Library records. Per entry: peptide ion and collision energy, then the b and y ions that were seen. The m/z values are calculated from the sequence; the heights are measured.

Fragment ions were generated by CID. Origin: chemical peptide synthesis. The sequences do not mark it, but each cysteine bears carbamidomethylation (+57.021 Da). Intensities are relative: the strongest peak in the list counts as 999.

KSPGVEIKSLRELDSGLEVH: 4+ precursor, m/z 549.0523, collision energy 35
156.077 95 y1
157.097 11 b3²⁺
216.134 53 b2
235.142 3 b5²⁺
249.140 5 y4²⁺
255.145 336 y2
280.504 3 b8³⁺
299.663 9 b6²⁺
313.187 17 b3
321.166 15 y6²⁺
347.210 5 b10³⁺
356.205 8 b7²⁺
370.208 15 b4
384.188 55 y3
399.243 17 b11³⁺
423.226 8 y11³⁺
435.222 21 y8²⁺
442.258 23 b12³⁺
452.237 80 y12³⁺
463.769 25 b9²⁺
469.277 52 b5
479.952 48 b13³⁺
494.935 252 y13³⁺
497.272 55 y4
499.743 68 y9²⁺
518.295 217 b14³⁺
520.311 56 b10²⁺
554.293 36 y5
566.312 42 b16³⁺
575.644 36 y15³⁺
577.794 49 y10²⁺
598.320 358 b6
598.362 358 b11²⁺
604.007 38 b17³⁺
608.667 49 y16³⁺
634.336 48 y11²⁺
641.325 781 y6
647.021 5 b18³⁺
662.883 53 b12²⁺
677.852 999 y12²⁺
680.044 171 b19³⁺
711.404 98 b7
719.425 38 b13²⁺
741.899 185 y13²⁺
756.352 67 y7
776.938 60 b14²⁺
798.441 118 y14²⁺
820.454 19 b15²⁺
839.499 24 b8
848.965 115 b16²⁺
862.963 402 y15²⁺
869.436 27 y8
912.497 216 y16²⁺
926.531 5 b9
941.007 107 y17²⁺
970.028 436 b18²⁺
998.479 14 y9
1019.563 1 b19²⁺
1039.615 1 b10
1154.580 3 y10
1267.664 1 y11
1324.758 1 b12
1354.696 1 y12
1437.842 1 b13
1482.791 1 y13
1595.875 1 y14

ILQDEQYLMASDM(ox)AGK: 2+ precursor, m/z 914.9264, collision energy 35
275.171 23 y3
355.234 64 b3
422.207 64 y4
470.217 52 y9²⁺
470.261 52 b4
537.234 209 y5
599.304 135 b5
624.266 663 y6
680.300 39 y12²⁺
695.303 828 y7
727.362 166 b6
737.813 35 y13²⁺
801.842 447 y14²⁺
826.343 999 y8
858.384 159 y15²⁺
890.425 309 b7
939.427 567 y9
1003.509 375 b8
1102.491 503 y10
1134.550 445 b9
1205.587 316 b10
1230.549 299 y11
1292.619 95 b11
1359.592 116 y12
1407.646 24 b12
1474.619 260 y13
1554.682 57 b13
1602.677 25 y14
1625.719 88 b14
1682.740 40 b15

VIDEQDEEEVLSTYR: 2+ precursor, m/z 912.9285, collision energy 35
328.187 29 b3
338.182 77 y2
439.230 230 y3
457.229 49 b4
526.262 999 y4
585.288 66 b5
639.346 709 y5
684.818 21 y11²⁺
700.315 87 b6
738.414 274 y6
749.339 22 y12²⁺
806.852 94 y13²⁺
829.357 115 b7
863.394 31 y14²⁺
867.457 240 y7
958.400 106 b8
996.500 269 y8
1087.443 308 b9
1125.542 164 y9
1186.511 501 b10
1240.569 389 y10
1299.595 576 b11
1368.628 186 y11
1386.627 103 b12
1487.675 21 b13
1497.670 64 y12
1612.697 170 y13
1650.738 18 b14

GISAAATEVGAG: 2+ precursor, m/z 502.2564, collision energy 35
147.076 6 y2
171.113 11 b2
204.098 44 y3
258.145 19 b3
303.166 95 y4
329.182 26 b4
400.219 136 b5
432.209 345 y5
471.256 819 b6
533.257 999 y6
572.304 351 b7
604.294 216 y7
675.331 74 y8
701.346 118 b8
746.368 25 y9
800.415 138 b9
833.400 13 y10
857.436 44 b10
928.473 10 b11
946.484 2 y11